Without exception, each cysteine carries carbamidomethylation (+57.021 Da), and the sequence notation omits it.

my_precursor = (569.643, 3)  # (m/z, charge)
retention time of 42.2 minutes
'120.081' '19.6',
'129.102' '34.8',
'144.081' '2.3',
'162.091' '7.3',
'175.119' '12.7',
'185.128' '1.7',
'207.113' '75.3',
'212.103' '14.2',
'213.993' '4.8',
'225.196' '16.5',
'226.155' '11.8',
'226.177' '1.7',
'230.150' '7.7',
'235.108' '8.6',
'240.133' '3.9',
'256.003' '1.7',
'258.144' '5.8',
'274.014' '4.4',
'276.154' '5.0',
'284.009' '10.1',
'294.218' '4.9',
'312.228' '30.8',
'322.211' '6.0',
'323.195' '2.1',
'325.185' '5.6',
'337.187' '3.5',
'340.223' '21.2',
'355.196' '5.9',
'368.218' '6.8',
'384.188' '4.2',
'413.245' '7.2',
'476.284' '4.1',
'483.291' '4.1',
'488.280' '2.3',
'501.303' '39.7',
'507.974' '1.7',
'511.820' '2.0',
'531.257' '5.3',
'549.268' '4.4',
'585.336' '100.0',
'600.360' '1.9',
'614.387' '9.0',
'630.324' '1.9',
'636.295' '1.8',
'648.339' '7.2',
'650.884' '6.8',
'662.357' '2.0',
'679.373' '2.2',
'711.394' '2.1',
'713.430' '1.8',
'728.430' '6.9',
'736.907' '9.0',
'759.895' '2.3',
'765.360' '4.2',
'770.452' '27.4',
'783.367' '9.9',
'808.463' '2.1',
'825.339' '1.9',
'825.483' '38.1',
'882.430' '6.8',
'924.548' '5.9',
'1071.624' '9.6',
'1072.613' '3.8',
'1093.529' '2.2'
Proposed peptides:
1) SFGDTKFVPNLPKEK | 99%
Modifications: none; Formula: C79H123N19O23; Calculated mass: 1705.9039 Da; Source protein: Dipeptidyl peptidase 3 (DPP3, Q9NY33); Measured neutral mass: 1705.907 Da; Order taken from the database: S1-F2, G3-D4, P12-K13, E14-K15
Assignments:
y2+: 276.154
y4+: 501.303
y5+: 614.387
y6+: 728.430
y7+: 825.483
y7++: 413.245
y8+: 924.548
y9+: 1071.624
y10++: 600.360
y11++: 650.884
y13++: 736.907
b2+: 235.108
b6+: 636.295
b7+: 783.367
b8+: 882.430
b10+: 1093.529
y1-H2O+: 129.102
y2-H2O+: 258.144
y4-H2O+: 483.291
y7-NH3+: 808.463
b7-H2O+: 765.360
a2+: 207.113
int PN: 212.103
int PK: 226.155
int TK: 230.150
int PNL: 325.185
int PKE-H2O: 337.187
int PKE: 355.196
int TKFV: 476.284
int PNLPKE: 679.373
immonium F: 120.081

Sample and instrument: Sample origin: Homo sapiens. Proteolysis was carried out with trypsin. Peptides were fragmented with HCD.